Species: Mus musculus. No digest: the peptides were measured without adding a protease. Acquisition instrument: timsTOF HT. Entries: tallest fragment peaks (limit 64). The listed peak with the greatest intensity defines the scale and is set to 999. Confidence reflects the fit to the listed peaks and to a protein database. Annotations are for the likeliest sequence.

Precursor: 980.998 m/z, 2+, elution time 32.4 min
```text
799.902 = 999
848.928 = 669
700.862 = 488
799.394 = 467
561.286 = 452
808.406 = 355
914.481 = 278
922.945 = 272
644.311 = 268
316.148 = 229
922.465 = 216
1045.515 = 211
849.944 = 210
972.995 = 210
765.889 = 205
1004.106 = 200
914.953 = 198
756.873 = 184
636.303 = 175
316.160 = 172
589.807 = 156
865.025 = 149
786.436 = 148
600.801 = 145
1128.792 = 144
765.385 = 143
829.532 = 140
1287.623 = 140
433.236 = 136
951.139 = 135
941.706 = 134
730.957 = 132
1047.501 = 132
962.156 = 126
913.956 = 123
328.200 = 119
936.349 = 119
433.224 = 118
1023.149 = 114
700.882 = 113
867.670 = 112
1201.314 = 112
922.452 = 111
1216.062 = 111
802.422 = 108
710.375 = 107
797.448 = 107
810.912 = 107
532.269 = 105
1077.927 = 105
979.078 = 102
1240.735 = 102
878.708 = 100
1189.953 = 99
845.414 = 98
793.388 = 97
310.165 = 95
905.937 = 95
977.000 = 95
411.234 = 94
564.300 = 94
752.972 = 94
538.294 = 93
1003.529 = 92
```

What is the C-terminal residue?
Valine, symbol V.

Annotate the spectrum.
433.224	y4
561.286	y5
802.422	y7
1047.501	y9
786.436	b7
914.481	b8
1045.515	b9
1287.623	b11
644.311	b11++
700.862	b12++
808.406	b14++
922.465	b16++
799.394	b14-H2O++
799.902	b14-NH3++
848.928	b15-H2O++
913.956	b16-NH3++
316.148	internal-SVE

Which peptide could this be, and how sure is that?
1. SIQVMRAQMNQIQSVEV (0.99)

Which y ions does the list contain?
y4, y5, y7 and y9.